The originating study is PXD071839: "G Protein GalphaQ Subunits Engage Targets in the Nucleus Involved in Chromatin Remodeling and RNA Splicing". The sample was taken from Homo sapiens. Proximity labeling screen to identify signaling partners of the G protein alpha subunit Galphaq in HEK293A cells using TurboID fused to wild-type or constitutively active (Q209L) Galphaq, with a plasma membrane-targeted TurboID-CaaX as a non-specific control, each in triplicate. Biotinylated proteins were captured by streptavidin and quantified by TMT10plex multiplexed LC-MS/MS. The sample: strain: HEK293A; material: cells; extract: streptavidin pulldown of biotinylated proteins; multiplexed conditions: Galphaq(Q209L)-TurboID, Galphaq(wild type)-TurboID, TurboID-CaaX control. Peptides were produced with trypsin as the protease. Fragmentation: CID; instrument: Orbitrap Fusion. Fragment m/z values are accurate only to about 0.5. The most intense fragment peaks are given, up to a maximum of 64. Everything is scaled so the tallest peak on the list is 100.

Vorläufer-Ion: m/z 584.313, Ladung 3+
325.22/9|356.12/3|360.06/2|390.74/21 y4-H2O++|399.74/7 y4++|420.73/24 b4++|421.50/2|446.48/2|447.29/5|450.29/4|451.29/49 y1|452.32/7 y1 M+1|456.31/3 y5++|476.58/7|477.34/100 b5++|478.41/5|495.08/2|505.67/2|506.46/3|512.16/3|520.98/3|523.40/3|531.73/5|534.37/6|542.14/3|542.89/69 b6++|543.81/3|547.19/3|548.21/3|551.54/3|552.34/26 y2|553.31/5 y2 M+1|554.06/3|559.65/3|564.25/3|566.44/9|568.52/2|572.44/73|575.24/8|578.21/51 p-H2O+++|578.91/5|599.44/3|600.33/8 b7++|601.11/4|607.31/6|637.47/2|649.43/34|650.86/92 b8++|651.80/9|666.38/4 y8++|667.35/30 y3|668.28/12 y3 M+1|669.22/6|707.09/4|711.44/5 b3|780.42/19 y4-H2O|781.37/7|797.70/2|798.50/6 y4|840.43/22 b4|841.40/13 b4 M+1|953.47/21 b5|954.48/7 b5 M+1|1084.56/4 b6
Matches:
- (tmtpro)-DYQELMN(deam)TK(tmtpro) (confidence 99%)
Theoretical neutral mass: 1749.9104 Da
Intensity explained: 70%
Bond coverage: 7 of 8
Protein: Keratin, type II cytoskeletal 1 (KRT1, P04264)
Location: 464-472
Organism: Homo sapiens
Measured neutral mass: 1749.917 Da
Residues whose order the peaks leave open: Y2-Q3